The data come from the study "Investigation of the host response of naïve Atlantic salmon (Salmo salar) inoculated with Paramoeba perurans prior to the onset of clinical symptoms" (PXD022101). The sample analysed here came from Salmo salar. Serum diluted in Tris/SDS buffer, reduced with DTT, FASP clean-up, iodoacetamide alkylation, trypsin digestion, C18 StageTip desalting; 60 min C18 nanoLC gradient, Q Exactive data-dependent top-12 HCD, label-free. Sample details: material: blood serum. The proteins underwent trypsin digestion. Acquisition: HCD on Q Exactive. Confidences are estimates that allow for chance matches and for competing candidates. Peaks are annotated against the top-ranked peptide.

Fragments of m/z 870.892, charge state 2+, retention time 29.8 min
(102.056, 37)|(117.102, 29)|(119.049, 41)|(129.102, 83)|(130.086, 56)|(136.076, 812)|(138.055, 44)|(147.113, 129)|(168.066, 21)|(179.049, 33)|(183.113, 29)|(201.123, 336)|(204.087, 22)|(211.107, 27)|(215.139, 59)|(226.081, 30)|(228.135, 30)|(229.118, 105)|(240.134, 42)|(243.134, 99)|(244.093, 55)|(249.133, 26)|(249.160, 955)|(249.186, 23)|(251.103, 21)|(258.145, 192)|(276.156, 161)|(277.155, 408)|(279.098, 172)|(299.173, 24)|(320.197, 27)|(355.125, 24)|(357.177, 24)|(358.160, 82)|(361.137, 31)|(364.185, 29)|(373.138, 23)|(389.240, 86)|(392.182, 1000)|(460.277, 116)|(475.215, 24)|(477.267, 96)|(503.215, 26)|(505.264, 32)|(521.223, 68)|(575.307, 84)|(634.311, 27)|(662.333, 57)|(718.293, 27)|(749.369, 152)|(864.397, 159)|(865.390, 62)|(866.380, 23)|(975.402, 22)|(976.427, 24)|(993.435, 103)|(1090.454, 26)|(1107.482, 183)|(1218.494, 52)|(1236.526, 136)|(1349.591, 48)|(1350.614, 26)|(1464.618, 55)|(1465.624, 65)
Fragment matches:
147.113,y1
276.156,y2
389.240,y3
460.277,y4
575.307,y5
662.333,y6
749.369,y7
864.397,y8
993.435,y9
1107.482,y10
1236.526,y11
1349.591,y12
1464.618,y13
277.155,b2
392.182,b3
505.264,b4
634.311,b5
1465.624,b13
129.102,y1-18
130.086,y1-17
258.145,y2-18
1090.454,y10-17
1218.494,y11-18
975.402,b8-17
249.160,a2
364.185,a3
477.267,a4
201.123,int DI-28
215.139,int IE-28
226.081,int EN-18
229.118,int DI
243.134,int IE
244.093,int EN
251.103,int YD-28
279.098,int YD
355.125,int ENE-18
357.177,int IEN
358.160,int DIE
361.137,int SSDA
373.138,int ENE
521.223,int YDIE
102.056,immonium E
136.076,immonium Y
Assignment: LYDIENEDSSDAIEK
ID confidence: likely
Also possible: none